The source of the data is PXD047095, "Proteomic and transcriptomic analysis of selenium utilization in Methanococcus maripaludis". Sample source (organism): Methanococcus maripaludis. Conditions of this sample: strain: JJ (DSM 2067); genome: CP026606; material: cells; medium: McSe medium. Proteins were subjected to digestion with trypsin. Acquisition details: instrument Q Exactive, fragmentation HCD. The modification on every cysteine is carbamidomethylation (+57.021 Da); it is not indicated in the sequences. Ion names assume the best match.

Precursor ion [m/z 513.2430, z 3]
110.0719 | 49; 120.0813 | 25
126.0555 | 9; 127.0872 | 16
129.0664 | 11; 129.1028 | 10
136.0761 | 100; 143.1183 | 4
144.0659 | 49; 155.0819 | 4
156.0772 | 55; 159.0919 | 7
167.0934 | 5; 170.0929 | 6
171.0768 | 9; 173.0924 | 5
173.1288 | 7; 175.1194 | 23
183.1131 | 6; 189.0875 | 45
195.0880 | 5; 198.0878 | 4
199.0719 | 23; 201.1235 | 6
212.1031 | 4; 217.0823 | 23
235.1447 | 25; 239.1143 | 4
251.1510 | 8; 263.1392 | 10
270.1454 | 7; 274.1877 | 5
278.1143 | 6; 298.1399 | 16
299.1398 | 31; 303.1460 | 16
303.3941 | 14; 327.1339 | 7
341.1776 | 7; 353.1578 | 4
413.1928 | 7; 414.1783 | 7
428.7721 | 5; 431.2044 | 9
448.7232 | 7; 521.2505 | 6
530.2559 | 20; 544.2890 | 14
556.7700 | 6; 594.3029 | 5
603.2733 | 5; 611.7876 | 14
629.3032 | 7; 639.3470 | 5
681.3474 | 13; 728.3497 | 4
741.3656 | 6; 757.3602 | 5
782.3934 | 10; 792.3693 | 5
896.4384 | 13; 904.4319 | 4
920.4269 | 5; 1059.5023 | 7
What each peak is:
* 110.0719 = H immonium
* 120.0813 = F immonium
* 136.0761 = Y immonium
* 156.0772 = y1
* 173.1288 = int. TV-CO
* 183.1131 = int. TV-H2O
* 189.0875 = a2
* 199.0719 = b2-H2O
* 201.1235 = int. TV
* 217.0823 = b2
* 235.1447 = int. VY-CO
* 239.1143 = int. TH
* 251.1510 = int. HL
* 263.1392 = int. VY
* 278.1143 = int. YN
* 298.1399 = b3-H2O
* 299.1398 = int. YY-CO
* 303.1460 = y2
* 327.1339 = int. YY
* 341.1776 = y5++
* 353.1578 = int. NTH
* 413.1928 = y3-H2O
* 414.1783 = y3-NH3
* 431.2044 = y3
* 448.7232 = y7++
* 521.2505 = y8-H2O++
* 530.2559 = y8++
* 544.2890 = y4
* 603.2733 = y9-NH3++
* 611.7876 = y9++
* 681.3474 = y5
* 782.3934 = y6
* 896.4384 = y7
* 1059.5023 = y8
Interpretation: DTVYYNTHLQFH
Certainty: about even
Close rivals: DTVYYNTHIQFH, about even
Mass alone cannot separate the I and L versions.
Measured neutral mass: 1536.707 Da